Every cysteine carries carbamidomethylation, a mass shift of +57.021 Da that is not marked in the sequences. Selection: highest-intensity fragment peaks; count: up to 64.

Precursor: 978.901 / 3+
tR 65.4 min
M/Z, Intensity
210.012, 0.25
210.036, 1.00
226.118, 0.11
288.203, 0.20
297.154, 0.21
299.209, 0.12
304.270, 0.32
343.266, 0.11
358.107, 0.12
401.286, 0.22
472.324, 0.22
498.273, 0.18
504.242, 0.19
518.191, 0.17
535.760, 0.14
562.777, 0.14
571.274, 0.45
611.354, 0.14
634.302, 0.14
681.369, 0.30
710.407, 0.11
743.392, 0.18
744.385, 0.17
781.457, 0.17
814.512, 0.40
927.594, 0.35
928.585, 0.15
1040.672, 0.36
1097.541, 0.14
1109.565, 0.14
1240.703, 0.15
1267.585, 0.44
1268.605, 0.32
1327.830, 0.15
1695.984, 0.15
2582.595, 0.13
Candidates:
1) LGGVSTDLPVSITPQAASSLLLTQLALIR (confidence 90%)
PTMs: none; Chemical formula: C131H228N34O41; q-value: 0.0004; Source protein: Uncharacterized protein (TGGT1_268260, S7WL56); Protein positions: 754-782; Organism: Toxoplasma gondii; Observed mass: 2933.681 Da; Residues the ladder does not order: L1-L8, P9-A17, S18-L20, T23-L25, I28-R29
Marked peaks: 814.51 y7+; 1040.67 y9+; 927.59 y8+; 401.29 y3+; 472.32 y4+; 297.15 internal-PQA; 288.20 y2+; 743.39 b8+; 1327.83 y12+

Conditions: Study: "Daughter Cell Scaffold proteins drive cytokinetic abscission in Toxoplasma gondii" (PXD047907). The specimen is from Toxoplasma gondii GT1. Sample details: material: tachyzoites. The protein sample was treated with trypsin for digestion. Spectrometer: Q Exactive.